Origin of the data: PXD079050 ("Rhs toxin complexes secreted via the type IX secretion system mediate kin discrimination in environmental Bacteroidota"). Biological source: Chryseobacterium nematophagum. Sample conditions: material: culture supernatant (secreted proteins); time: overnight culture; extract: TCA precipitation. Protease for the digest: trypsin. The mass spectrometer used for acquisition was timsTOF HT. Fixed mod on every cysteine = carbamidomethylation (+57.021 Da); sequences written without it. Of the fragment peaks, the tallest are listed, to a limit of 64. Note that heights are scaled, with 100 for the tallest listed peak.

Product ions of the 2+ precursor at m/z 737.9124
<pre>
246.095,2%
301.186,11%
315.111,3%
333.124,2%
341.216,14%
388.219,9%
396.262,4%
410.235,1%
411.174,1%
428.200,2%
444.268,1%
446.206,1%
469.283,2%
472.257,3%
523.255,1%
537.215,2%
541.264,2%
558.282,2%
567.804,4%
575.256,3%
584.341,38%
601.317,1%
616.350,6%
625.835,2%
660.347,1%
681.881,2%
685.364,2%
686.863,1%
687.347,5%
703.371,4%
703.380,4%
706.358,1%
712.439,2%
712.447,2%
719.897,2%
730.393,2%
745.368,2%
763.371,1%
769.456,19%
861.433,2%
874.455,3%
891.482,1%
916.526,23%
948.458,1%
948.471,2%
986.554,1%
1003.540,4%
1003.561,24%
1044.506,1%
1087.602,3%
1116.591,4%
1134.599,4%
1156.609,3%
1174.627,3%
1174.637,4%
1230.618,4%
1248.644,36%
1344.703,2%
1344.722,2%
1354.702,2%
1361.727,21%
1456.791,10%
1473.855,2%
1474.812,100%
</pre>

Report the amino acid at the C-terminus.
Lysine (K).

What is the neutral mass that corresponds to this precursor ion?
1473.810 Da [(m/z − 1.00728) × 2].

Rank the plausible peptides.
1) ILNMSFGKPVSPGK, probability 0.99

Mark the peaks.
y3	301.19
int(NMS-H2O)	315.11
int(NMS)	333.12
b3	341.22
y4	388.22
int(LNMS)	446.21
y5-H2O	469.28
b4	472.26
y11²⁺	567.80
y6	584.34
b6	706.36
y7	712.44
b7-H2O	745.37
b7	763.37
y8	769.46
b8-NH3	874.46
b8	891.48
y9	916.53
y10	1003.56
b10	1087.60
y11-H2O	1116.59
y11	1134.60
b11-H2O	1156.61
b11	1174.63
y12-H2O	1230.62
y12	1248.64
y13-NH3	1344.70
y13	1361.73
prec	1474.81

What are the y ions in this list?
y3, y4, y6, y7, y8, y9, y10, y11, y12 and y13.

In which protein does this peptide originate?
Peptidase S8 (D1632_14605, A0A3M7L7S0), residues 358 to 371 (other genes whose proteins hold it: 1).

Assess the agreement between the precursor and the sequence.
A theoretical m/z of 737.9080 puts the error at +6.0 ppm.

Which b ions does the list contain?
b3, b4, b6, b7, b8, b10 and b11.